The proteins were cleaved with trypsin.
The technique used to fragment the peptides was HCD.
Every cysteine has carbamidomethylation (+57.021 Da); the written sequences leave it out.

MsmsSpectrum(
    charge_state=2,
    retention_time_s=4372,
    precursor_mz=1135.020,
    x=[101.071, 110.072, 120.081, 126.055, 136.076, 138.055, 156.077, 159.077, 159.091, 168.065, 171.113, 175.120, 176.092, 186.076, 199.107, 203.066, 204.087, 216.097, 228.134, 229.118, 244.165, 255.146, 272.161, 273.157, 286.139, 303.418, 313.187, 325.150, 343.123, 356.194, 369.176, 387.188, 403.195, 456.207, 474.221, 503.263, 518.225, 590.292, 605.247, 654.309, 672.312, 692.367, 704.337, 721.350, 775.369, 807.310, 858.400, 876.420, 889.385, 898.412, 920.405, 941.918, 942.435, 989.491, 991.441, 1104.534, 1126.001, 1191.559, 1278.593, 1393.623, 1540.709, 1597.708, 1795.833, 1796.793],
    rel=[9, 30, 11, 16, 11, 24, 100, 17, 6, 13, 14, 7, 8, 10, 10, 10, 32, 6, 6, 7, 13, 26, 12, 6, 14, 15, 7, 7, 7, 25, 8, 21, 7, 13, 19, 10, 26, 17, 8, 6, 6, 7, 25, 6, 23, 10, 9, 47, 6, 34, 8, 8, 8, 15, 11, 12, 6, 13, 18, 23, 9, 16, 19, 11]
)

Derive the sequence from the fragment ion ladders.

With a charge of 2+, the precursor at m/z 1135.020 amounts to 2268.025 Da as a neutral molecule.

y series from the C-terminal end, starting value H2O + H+ (19.018):
y1 156.077: +137.059 = H
y2 255.146: +99.069 = V
y3 356.194: +101.048 = T
y4 503.263: +147.069 = F
y5 590.292: +87.029 = S
y6 704.337: +114.045 = N
y7 775.369: +71.032 = A
y9 989.491: +214.122 = a gap that could be L/I + T
y10 1104.534: +115.043 = D
y11 1191.559: +87.025 = S
y12 1278.593: +87.034 = S
y(n) 1597.708: +319.115 = a stretch that the mass alone does not identify
Whole peptide (MH+) minus the last y ion: 671.32 = a stretch that the mass alone does not identify

b ladder from the N-terminus, baseline proton = 1.007:
b2 159.077: +158.070 = a gap that could be A + S, or G + T
b3 272.161: +113.084 = L/I
b4 387.188: +115.027 = D
b5 474.221: +87.033 = S
b7 672.312: +198.091 = a gap that could be P + T
b9 876.420: +204.108 = a gap that could be F + G
b10 991.441: +115.021 = D
b(n) 1393.623: +402.182 = a stretch that the mass alone does not identify

Given the precursor mass, the b ion at 1393.623 and the y ion at 989.491 break bonds that are 113.07 apart: L/I
Given the precursor mass, the b ion at 1393.623 and the y ion at 775.369 break bonds that are 101.05 apart: T

Reading, N- to C-terminus: [158.070 Da]LDS[198.091 Da][204.108 Da]DSSDLTANSFTVH (unresolved stretches are given as masses). Any L could be I.

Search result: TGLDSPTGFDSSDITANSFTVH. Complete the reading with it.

Gap 158.070 -> TG (158.069)
Gap 198.091 -> PT (198.100)
Gap 204.108 -> GF (204.090)
The whole peptide comes to 2268.018 Da, against 2268.025 measured.

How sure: 99%
Marked peaks: [(156.08, "y1"), (876.42, "b9"), (898.41, "y17^2"), (110.07, "H immonium"), (518.23, "internal-PTGFD"), (255.15, "y2"), (704.34, "y6"), (356.19, "y3"), (1393.62, "b14"), (775.37, "y7"), (387.19, "b4"), (474.22, "b5"), (1795.83, "y17"), (1278.59, "y12"), (159.08, "b2"), (590.29, "y5"), (1597.71, "y15"), (989.49, "y9"), (171.11, "internal-GL"), (286.14, "internal-GLD"), (1191.56, "y11"), (456.21, "b5-18"), (244.17, "a3"), (272.16, "b3"), (1104.53, "y10"), (120.08, "F immonium"), (991.44, "b10"), (503.26, "y4"), (203.07, "internal-DS"), (199.11, "internal-PT"), (858.40, "b9-18"), (1540.71, "y14"), (369.18, "b4-18"), (941.92, "y18^2"), (229.12, "internal-LD"), (403.20, "internal-PTGF"), (672.31, "b7"), (654.31, "b7-18"), (1126.00, "parent-18^2")]